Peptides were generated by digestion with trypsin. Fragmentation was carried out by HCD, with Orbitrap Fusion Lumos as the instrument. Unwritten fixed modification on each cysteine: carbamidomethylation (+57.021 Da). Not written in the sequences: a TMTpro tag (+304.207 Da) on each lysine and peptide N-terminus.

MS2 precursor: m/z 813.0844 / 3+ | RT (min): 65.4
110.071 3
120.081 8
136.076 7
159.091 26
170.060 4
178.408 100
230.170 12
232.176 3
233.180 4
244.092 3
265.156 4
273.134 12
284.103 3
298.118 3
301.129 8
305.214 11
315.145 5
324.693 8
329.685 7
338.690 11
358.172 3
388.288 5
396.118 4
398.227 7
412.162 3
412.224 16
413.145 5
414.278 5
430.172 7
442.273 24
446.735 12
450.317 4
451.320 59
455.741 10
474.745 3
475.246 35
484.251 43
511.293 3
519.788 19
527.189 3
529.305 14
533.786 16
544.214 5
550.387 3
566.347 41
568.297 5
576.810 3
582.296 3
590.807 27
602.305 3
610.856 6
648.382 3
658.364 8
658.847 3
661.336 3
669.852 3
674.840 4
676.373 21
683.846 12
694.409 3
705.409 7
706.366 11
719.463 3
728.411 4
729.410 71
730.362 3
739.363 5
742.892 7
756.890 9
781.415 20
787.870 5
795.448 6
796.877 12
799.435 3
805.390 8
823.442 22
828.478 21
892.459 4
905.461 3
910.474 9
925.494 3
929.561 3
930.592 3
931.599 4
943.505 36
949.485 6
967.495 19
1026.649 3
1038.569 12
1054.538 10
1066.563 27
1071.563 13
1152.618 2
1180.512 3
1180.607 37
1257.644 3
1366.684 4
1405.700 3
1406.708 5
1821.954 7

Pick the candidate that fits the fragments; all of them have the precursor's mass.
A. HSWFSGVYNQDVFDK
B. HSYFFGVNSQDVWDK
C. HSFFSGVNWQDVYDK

C, that is, HSFFSGVNWQDVYDK. Matched b and y ions per candidate: 7 for A, 5 for B and 25 for C.

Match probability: 99%
What each peak is: 451.320 [y1], 566.347 [y2], 729.410 [y3], 828.478 [y4], 943.505 [y5], 1071.563 [y6], 1257.644 [y7], 442.273 [b1], 529.305 [b2], 265.156 [b2++], 676.373 [b3], 338.690 [b3++], 823.442 [b4], 412.224 [b4++], 910.474 [b5], 455.741 [b5++], 967.495 [b6], 484.251 [b6++], 1066.563 [b7], 533.786 [b7++], 1180.607 [b8], 590.807 [b8++], 1366.684 [b9], 683.846 [b9++], 805.390 [b11++], 925.494 [y5-H2O], 1054.538 [y6-NH3], 511.293 [b2-H2O], 658.364 [b3-H2O], 329.685 [b3-H2O++], 892.459 [b5-H2O], 446.735 [b5-H2O++], 949.485 [b6-H2O], 475.246 [b6-H2O++], 582.296 [b8-NH3++], 674.840 [b9-H2O++], 739.363 [b10-NH3++], 796.877 [b11-NH3++], 414.278 [a1], 648.382 [a3], 795.448 [a4], 1038.569 [a7], 1152.618 [a8], 244.092 [int(QD)], 273.134 [int(NW-CO)], 301.129 [int(NW)], 315.145 [int(WQ)], 358.172 [int(SGVN)], 430.172 [int(WQD)], 544.214 [int(NWQD)], 110.071 [H immonium], 120.081 [F immonium], 136.076 [Y immonium], 159.091 [W immonium], 305.214 [tag ion]